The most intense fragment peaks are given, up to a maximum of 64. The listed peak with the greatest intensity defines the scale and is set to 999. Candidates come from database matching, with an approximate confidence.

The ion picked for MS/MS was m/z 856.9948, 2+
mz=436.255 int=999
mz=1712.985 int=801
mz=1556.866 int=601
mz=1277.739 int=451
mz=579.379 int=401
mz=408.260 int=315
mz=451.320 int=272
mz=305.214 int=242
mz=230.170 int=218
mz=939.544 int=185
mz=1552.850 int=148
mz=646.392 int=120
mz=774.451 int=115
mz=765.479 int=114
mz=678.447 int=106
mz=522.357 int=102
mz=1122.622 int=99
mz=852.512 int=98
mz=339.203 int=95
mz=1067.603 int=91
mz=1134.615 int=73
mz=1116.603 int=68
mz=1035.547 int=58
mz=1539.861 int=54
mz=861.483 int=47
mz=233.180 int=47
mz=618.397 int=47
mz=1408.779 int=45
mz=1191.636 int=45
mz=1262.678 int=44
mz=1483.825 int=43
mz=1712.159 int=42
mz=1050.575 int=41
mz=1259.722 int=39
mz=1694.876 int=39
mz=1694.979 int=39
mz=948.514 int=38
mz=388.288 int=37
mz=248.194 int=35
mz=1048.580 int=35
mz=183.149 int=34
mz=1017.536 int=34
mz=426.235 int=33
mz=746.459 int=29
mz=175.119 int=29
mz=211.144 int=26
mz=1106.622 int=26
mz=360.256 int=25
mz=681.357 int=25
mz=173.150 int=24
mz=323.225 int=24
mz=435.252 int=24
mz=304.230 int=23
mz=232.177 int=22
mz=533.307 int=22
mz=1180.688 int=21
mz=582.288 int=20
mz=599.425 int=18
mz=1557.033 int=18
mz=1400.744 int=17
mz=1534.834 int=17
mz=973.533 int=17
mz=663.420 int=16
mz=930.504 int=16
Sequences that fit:
- (+304.21)-MPLQSSSVGAK(+304.21) [firm]
Modifications: a TMTpro tag on the N-terminus and a TMTpro tag on K11
Formula: C62[13C]14H131N15[15N]4O22S
Precursor error: -2.2 ppm
Backbone bonds with an ion: 10 of 10
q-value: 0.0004
Protein's organism: Python bivittatus
Neutral mass: 1711.975 Da
Order taken from the database: none
Fragment ions:
ion	m/z
b1	436.255
prec	1712.985
y10	1277.739
y3	579.379
a1	408.260
y1	451.320
cleaved tag	305.214
y7	939.544
b3	646.392
b4	774.451
y5	765.479
y4	678.447
y2	522.357
y6	852.512
internal-PLQ	339.203
y8	1067.603
b8	1134.615
b8-H2O	1116.603
b7	1035.547
b5	861.483
a3	618.397
b9	1191.636
b10	1262.678
y8-NH3	1050.575
y10-H2O	1259.722
b6	948.514
internal-PL-CO	183.149
b7-H2O	1017.536
internal-PLQS	426.235
a4	746.459
internal-PL	211.144
a8	1106.622
b2	533.307
y9	1180.688
b6-H2O	930.504

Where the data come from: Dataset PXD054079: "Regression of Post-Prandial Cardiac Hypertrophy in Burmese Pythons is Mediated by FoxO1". Species sampled: Python bivittatus. Sample details: material: heart ventricle tissue; mixed: pooled feeding timepoints (TMT multiplex). The enzyme used for digestion was trypsin. MS/MS acquired on Q Exactive HF-X. Charge deconvolution was applied to those fragments whose charge was readable.